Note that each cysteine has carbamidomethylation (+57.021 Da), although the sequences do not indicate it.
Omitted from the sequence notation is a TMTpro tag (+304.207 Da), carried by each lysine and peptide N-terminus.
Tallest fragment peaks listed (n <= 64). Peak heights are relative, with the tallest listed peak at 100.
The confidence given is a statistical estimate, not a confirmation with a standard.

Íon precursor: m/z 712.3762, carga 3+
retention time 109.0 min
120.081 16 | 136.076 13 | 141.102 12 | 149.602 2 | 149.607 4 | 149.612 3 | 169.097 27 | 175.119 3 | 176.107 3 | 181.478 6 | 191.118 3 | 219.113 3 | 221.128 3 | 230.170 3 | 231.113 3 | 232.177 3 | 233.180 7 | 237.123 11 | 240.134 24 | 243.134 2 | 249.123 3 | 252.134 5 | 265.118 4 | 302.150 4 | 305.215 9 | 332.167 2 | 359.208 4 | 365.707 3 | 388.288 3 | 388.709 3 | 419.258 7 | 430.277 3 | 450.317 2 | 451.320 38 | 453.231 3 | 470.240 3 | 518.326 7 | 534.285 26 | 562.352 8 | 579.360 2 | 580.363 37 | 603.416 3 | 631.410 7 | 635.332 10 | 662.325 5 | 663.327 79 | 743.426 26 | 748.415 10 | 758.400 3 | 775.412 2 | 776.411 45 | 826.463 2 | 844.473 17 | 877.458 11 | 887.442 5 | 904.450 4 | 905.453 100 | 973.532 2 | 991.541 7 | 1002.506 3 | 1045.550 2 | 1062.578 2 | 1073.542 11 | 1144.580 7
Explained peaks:
* 451.320 = y1+
* 580.363 = y2+
* 743.426 = y3+
* 844.473 = y4+
* 991.541 = y5+
* 1062.578 = y6+
* 419.258 = b1+
* 534.285 = b2+
* 663.327 = b3+
* 776.411 = b4+
* 905.453 = b5+
* 1002.506 = b6+
* 1073.542 = b7+
* 1144.580 = b8+
* 562.352 = y2-H2O+
* 826.463 = y4-H2O+
* 973.532 = y5-H2O+
* 1045.550 = y6-NH3+
* 758.400 = b4-H2O+
* 887.442 = b5-H2O+
* 635.332 = a3+
* 748.415 = a4+
* 877.458 = a5+
* 141.102 = internal-PA-CO
* 169.097 = internal-PA
* 191.118 = internal-AF-CO
* 219.113 = internal-AF
* 221.128 = internal-FT-CO
* 231.113 = internal-FT-H2O
* 237.123 = internal-TY-CO
* 240.134 = internal-PAA
* 243.134 = internal-EI
* 249.123 = internal-FT
* 265.118 = internal-TY
* 120.081 = imm(F)
* 136.076 = imm(Y)
* 305.215 = cleaved tag
Top candidate: NDEIEPAAFTYEK
How sure: 0.99
Chemical formula: C84[13C]14H149N17[15N]4O31; Calculated monoisotopic mass: 2134.1079 Da; Precursor mass error: -0.5 ppm; Matched intensity: 86%; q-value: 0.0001; Protein match: 1-phosphatidylinositol 4,5-bisphosphate phosphodiesterase (Plcb4, Q91UZ1); Position in protein: 196-208; Organism: Mus musculus; Precursor neutral mass: 2134.107 Da

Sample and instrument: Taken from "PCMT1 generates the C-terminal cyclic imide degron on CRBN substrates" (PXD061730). The study's record names Homo sapiens and Mus musculus. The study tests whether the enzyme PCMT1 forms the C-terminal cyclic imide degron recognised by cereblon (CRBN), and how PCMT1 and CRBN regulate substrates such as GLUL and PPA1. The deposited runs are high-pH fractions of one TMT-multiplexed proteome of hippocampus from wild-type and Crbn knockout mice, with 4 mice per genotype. Experimental condition: run type: fraction series; material: hippocampus; tmt channels: wild type and Crbn knockout mice (4 each); fraction: 14. Protein digestion was performed with trypsin. The fragmentation method was HCD, and the measurements were made on Orbitrap Eclipse.